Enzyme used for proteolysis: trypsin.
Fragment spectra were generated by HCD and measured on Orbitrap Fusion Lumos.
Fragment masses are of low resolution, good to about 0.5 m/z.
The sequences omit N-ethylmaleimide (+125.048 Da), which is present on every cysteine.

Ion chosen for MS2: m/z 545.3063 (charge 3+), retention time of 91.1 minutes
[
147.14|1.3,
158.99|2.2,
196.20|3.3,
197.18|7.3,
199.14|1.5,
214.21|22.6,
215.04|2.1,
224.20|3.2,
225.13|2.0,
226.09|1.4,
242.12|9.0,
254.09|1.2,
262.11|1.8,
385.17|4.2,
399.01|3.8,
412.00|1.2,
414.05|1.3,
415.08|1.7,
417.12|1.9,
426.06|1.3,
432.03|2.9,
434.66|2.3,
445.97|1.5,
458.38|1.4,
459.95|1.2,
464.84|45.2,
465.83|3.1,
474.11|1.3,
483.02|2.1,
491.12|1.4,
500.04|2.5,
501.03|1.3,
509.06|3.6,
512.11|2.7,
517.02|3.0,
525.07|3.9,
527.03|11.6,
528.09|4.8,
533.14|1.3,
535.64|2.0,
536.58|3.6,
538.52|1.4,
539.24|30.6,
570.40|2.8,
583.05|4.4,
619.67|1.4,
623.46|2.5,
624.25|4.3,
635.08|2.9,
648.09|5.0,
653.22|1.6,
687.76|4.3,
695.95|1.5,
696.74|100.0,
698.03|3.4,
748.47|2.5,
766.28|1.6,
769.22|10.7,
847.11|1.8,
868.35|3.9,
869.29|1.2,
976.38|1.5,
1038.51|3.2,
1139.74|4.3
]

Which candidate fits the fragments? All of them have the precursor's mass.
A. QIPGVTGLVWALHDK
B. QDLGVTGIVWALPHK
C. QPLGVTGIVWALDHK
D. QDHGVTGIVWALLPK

The answer is A. Matching b and y ions: 19 for A, 4 for B, 17 for C and 4 for D.

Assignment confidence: 0.99
Explained peaks: imm W 158.99, a2 214.21, b2 242.12, y6 2+ 385.17, y3 399.01, y7 2+ 434.66, y13 3+ 464.84, y4 512.11, p-H2O 3+ 539.24, y10 2+ 570.40, y5 583.05, y13 2+ 696.74, y6 769.22, y7 868.35, y7 iso1 869.29, y9 1038.51